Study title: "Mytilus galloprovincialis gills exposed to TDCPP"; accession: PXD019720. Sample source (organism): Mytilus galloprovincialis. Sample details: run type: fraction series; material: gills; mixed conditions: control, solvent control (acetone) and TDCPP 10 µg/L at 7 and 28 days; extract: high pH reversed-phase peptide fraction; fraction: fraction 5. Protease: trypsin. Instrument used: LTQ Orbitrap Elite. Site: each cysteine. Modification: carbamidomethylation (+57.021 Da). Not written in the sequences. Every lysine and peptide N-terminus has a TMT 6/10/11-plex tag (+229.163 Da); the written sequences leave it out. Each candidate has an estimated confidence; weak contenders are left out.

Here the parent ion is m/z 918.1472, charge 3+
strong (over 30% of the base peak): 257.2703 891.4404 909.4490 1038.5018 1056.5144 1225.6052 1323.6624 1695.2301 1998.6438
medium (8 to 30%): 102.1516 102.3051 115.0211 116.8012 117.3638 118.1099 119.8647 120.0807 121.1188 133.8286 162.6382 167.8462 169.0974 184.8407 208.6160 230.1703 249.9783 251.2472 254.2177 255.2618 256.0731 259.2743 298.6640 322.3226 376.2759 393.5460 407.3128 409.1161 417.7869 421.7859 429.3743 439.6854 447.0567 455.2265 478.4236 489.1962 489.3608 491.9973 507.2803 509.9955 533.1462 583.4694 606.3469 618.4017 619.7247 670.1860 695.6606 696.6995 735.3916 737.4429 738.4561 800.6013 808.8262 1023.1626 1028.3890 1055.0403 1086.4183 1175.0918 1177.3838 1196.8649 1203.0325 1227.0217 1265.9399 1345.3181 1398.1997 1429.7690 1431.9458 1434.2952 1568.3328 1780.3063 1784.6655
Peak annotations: imm(F) = 120.0807, intact tag = 230.1703, y1 = 376.2759, y2 = 489.3608, b2 = 507.2803, b3 = 606.3469, y3 = 618.4017, b4 = 735.3916, y4-18 = 737.4429, b6-18 = 891.4404, b6 = 909.4490, b7-18 = 1038.5018, b7 = 1056.5144, b10 = 1323.6624, y10 = 1429.7690
Assignment: YNVESSFPAVVMELSDHEIK
Certainty: probable, 90%
Mods: only the fixed ones; Calculated mass: 2751.4195 Da; Intensity explained: 29%; Backbone bonds with an ion: 9 of 19; Species: Mytilus galloprovincialis; Observed mass: 2751.420 Da